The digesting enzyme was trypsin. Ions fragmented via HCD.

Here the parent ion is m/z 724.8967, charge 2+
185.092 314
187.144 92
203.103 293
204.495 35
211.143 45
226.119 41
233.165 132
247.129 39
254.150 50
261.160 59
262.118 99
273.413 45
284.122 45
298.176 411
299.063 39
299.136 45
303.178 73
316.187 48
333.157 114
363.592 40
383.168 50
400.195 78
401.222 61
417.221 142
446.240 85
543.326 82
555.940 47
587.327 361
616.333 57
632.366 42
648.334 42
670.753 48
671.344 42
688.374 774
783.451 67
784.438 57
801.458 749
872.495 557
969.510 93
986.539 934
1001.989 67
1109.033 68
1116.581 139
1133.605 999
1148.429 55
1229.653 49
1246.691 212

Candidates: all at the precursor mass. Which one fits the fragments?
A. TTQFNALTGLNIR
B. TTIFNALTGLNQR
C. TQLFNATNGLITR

Answer: B
Matching b and y ions: 2 for A, 12 for B and 0 for C.

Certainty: 0.99
Annotated peaks: 303.178 is y2, 417.221 is y3, 587.327 is y5, 688.374 is y6, 801.458 is y7, 872.495 is y8, 986.539 is y9, 1133.605 is y10, 1246.691 is y11, 203.103 is b2, 316.187 is b3, 648.334 is b6, 400.195 is y3-NH3, 671.344 is y6-NH3, 783.451 is y7-H2O, 784.438 is y7-NH3, 969.510 is y9-NH3, 1116.581 is y10-NH3, 1229.653 is y11-NH3, 185.092 is b2-H2O, 298.176 is b3-H2O, 233.165 is internal IF-CO, 261.160 is internal IF, 262.118 is internal FN, 333.157 is internal FNA, 446.240 is internal IFNA